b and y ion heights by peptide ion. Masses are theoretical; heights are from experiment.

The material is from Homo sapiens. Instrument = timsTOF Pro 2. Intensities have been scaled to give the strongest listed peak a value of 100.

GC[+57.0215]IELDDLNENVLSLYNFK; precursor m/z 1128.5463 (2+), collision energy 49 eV
294.181	63	y2
331.143	40	b3
408.224	50	y3
460.186	65	b4
571.287	100	y4
573.270	48	b5
684.372	47	y5
688.297	68	b6
771.404	79	y6
803.324	41	b7
884.488	63	y7
916.408	36	b8
983.556	50	y8
1030.451	31	b9
1097.599	32	y9
1159.494	63	b10
1340.684	50	y11
1372.605	54	b12
1453.769	17	y12
1685.805	6	b15

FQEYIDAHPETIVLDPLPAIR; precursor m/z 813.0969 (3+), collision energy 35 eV
276.134	62	b2
333.719	73	y6++
405.177	37	b3
447.774	76	y8++
456.293	28	y4
568.240	42	b4
569.377	45	y5
666.299	67	b11++
666.430	67	y6
681.324	32	b5
717.422	64	y13++
722.841	32	b12++
772.375	63	b13++
781.457	48	y7
785.951	40	y14++
821.470	54	y15++
828.917	44	b14++
878.983	49	y16++
886.430	50	b15++
894.541	63	y8
935.525	32	y17++
993.609	51	y9
1004.447	26	b8
1017.057	45	y18++
1075.544	19	b19++
1081.578	100	y19++
1145.608	45	y20++
1433.836	46	y13
1543.743	5	b13

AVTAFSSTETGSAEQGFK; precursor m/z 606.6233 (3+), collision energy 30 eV
272.160	25	b3
738.336	3	y14++
766.373	40	y7
773.855	100	y15++
873.913	37	y17++
995.468	28	b10